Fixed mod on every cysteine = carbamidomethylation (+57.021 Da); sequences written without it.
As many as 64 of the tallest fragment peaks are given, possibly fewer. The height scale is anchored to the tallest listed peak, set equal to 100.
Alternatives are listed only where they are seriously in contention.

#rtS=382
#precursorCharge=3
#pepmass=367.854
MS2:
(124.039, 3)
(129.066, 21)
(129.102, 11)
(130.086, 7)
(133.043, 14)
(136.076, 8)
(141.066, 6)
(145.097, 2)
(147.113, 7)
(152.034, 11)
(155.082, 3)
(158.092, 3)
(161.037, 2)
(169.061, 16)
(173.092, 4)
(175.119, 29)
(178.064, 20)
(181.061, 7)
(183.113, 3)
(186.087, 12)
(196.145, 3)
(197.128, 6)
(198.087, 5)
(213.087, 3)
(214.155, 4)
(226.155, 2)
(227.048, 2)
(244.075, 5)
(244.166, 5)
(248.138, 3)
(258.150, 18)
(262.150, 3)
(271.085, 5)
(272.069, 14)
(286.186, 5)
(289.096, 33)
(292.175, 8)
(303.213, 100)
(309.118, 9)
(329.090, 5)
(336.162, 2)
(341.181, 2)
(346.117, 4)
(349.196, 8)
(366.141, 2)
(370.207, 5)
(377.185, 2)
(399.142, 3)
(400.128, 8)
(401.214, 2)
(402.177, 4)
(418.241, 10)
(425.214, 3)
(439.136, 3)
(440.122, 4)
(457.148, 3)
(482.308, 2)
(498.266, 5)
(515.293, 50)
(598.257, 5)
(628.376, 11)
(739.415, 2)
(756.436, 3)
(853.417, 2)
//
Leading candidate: GQCQIPDKR
Est. probability: 99%
Mods: only the fixed ones
Theoretical neutral mass: 1100.5397 Da
Cleavages seen: 7 of 8
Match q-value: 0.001
Specificity: one end was not made by the enzyme
Fragment matches: [(133.043, "imm C(cam)"), (158.092, "a2"), (169.061, "b2-NH3"), (175.119, "y1"), (186.087, "b2"), (213.087, "int(PD)"), (258.150, "y4^2"), (286.186, "y2-NH3"), (289.096, "int(QC)"), (303.213, "y2"), (329.090, "b3-NH3"), (341.181, "int(PDK)"), (346.117, "b3"), (370.207, "y6-NH3^2"), (401.214, "y3-NH3"), (402.177, "int(CQI)"), (418.241, "y3"), (457.148, "b4-NH3"), (498.266, "y4-NH3"), (515.293, "y4"), (628.376, "y5"), (739.415, "y6-NH3"), (756.436, "y6")]

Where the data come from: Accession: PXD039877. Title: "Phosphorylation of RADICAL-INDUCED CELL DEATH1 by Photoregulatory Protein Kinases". The sample material stems from Arabidopsis thaliana. Sample conditions: material: recombinant GST-RCD1 protein; treatment: in vitro kinase assay with GST-PPK2; extract: TiO2 phosphopeptide enrichment. The enzyme used for digestion was trypsin. Fragment spectra were generated by HCD and measured on Q Exactive HF.